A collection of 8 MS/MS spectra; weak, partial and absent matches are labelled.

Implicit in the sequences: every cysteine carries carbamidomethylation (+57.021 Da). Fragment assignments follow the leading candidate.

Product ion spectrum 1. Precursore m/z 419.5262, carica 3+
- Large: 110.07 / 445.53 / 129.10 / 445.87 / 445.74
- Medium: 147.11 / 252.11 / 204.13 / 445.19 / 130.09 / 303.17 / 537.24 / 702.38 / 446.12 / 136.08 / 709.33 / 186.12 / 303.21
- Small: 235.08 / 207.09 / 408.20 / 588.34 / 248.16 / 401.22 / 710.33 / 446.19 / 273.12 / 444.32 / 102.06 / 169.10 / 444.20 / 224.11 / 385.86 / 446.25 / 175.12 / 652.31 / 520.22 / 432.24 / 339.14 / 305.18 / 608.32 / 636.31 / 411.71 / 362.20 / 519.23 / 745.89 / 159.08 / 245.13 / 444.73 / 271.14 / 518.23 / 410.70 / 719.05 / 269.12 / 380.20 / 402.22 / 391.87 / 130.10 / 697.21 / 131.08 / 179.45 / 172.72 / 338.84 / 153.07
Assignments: -
Possible peptides: no peptide assigned
Observed mass: 1255.557 Da

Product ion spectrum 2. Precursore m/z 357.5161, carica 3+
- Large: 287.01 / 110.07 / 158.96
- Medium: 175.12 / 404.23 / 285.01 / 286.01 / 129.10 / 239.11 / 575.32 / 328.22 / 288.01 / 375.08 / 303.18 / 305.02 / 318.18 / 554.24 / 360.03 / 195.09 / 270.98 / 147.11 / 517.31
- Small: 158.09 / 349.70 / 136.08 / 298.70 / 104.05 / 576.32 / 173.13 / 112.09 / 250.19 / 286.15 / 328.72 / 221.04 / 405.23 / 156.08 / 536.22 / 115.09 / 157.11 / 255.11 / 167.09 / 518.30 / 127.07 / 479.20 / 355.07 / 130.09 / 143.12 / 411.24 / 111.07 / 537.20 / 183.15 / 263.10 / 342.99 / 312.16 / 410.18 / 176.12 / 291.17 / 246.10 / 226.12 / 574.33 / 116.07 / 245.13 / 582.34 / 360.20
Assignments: -
Possible peptides: unassigned
Observed mass: 1069.526 Da

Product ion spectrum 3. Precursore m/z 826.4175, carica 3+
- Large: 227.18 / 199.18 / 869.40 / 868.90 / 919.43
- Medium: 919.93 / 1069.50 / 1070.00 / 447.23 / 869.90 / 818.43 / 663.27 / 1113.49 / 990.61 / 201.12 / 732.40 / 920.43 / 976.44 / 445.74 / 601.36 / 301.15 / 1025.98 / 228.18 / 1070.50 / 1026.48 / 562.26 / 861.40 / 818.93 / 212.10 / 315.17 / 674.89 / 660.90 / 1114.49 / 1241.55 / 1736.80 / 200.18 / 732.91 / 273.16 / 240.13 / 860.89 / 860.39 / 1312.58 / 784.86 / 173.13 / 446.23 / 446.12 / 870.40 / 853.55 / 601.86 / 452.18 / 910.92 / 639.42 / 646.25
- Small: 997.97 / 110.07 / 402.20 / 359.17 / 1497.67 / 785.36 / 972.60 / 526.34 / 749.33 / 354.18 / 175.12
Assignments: -
Possible peptides: unidentified
Observed mass: 2476.231 Da

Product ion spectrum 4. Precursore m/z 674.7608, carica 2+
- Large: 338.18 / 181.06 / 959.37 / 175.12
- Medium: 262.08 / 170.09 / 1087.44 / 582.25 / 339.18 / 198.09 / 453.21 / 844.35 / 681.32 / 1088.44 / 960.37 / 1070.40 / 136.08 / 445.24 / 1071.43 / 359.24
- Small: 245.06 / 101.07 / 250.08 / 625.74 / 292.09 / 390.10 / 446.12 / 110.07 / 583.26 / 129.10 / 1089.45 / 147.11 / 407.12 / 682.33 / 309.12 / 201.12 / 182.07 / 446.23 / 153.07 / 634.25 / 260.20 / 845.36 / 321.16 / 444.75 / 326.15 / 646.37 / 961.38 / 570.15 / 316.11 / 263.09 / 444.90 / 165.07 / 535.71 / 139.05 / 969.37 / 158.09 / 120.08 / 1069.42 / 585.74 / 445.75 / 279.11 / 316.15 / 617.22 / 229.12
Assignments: y1 175.12 | y2 338.18 | y3 453.21 | y7 1070.40 | y7^2+ 535.71 | b2 279.11 | y1-NH3 158.09 | y2-NH3 321.16 | y5-H2O 681.32 | y7 isotope 1071.43
Possible peptides:
1. YDY[Phospho]KM[Oxidation]VDYR (0.95)
Formula: C57H82N13O21PS
Observed mass: 1347.507 Da

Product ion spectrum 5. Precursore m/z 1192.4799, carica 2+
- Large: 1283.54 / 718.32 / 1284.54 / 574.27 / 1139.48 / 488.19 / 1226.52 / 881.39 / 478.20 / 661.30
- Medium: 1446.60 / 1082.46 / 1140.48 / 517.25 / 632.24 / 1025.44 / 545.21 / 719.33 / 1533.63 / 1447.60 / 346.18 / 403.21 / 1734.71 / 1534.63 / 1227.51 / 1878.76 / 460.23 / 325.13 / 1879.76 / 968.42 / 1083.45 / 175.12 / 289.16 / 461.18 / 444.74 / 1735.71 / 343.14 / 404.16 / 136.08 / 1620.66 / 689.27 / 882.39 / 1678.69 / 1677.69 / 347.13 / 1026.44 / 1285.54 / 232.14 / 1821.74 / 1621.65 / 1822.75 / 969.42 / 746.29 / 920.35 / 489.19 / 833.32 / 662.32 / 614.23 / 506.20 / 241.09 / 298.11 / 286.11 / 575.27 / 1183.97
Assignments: y1 175.12 | y2 232.14 | y3 289.16 | y4 346.18 | y6 460.23 | y7 517.25 | y11 1025.44 | y12 1082.46 | y13 1139.48 | b4 488.19 | b14 1446.60 | b15 1533.63 | y10-H2O 920.35 | y20-H2O 1878.76 | y5 or a3 403.21 | y9-H2O or y18-H2O^2+ 833.32 | b4 isotope 489.19 | y11 isotope 1026.44 | y12 isotope 1083.45 | b14 isotope 1447.60 | b15 isotope 1534.63 | y20-H2O isotope 1879.76
Possible peptides:
1. [Acetyl]-MEQGRGKGM[Oxidation]LVGGSSS[Phospho]S[Phospho]GGGGGGR (0.45)
2. [Acetyl]-M[Oxidation]EQGRGKGMLVGGSSS[Phospho]S[Phospho]GGGGGGR (0.20)
3. [Acetyl]-M[Oxidation]EQGRGKGMLVGGSS[Phospho]SS[Phospho]GGGGGGR (0.10)
4. [Acetyl]-M[Oxidation]EQGRGKGMLVGGS[Phospho]SSS[Phospho]GGGGGGR (0.10)
5. something else (0.15)
The peaks do not settle the modification site.
Observed mass: 2382.945 Da

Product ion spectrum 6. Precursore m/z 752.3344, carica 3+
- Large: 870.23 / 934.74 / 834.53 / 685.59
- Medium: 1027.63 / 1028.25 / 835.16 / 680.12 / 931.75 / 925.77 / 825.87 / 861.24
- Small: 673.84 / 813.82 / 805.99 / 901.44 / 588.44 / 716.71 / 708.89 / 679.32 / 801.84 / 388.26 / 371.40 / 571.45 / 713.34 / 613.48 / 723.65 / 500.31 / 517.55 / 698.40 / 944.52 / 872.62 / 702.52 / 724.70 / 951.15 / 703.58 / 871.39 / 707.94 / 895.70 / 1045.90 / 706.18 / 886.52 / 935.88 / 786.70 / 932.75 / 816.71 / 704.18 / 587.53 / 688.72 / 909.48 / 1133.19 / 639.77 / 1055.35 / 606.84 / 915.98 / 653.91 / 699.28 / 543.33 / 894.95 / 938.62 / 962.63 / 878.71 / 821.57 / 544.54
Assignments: y15^2+ 1028.25 | y15-H2O^3+ 680.12 | b7-H3PO4^2+ 500.31 | b9-H3PO4^2+ 613.48 | b14-H3PO4^2+ 934.74
Possible peptides:
1. [Acetyl]-RQAFKY[Phospho]T[Phospho]LLDGDLY[Phospho]LR at M+1 (0.98)
Formula: C93H147N24O35P3
Observed mass: 2253.981 Da (M+1 peak)

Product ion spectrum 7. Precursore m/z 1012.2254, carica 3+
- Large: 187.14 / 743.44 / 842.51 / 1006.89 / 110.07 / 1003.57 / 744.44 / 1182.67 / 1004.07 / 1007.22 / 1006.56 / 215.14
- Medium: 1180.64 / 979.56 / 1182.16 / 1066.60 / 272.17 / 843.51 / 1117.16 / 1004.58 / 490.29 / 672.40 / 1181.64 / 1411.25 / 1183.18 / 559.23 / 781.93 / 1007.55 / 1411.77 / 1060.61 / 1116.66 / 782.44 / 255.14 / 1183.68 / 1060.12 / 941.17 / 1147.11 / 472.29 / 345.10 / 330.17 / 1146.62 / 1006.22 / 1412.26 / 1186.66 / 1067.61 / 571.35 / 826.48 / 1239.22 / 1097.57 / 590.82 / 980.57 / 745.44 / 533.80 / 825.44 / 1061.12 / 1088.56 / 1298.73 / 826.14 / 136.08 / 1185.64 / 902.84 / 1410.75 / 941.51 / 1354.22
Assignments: -
Possible peptides: unidentified
Observed mass: 3033.654 Da

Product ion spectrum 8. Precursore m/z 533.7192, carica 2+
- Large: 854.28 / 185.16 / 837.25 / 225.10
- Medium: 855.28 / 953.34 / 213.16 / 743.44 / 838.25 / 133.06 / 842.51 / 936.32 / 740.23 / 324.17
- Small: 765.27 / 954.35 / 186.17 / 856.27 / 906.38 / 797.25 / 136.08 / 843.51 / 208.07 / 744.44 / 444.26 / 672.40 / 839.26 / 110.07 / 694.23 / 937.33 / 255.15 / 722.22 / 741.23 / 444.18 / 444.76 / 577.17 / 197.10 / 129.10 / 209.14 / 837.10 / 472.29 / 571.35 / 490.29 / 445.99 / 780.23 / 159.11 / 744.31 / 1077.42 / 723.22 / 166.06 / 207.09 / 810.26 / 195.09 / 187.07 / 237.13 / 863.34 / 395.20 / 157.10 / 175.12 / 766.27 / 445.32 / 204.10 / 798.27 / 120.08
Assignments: y1 175.12 | y5 743.44 | y7 953.34 | b3 324.17 | y7-NH3 936.32 | immonium Y 136.08 | y5 isotope 744.31 | y7-NH3 isotope 937.33 | y7 isotope 954.35
Possible peptides:
1. IPLS[Phospho]YS[Phospho]AR (0.50)
2. IPLSY[Phospho]S[Phospho]AR (0.35)
3. IPLS[Phospho]Y[Phospho]SAR (0.10)
The peaks do not settle the modification site.
Observed mass: 1065.424 Da

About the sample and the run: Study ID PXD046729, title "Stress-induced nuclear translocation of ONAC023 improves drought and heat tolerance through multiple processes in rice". The biological material was derived from Oryza sativa. Data acquired on LTQ Orbitrap Velos. Expect fragment mass errors of up to 0.5 m/z.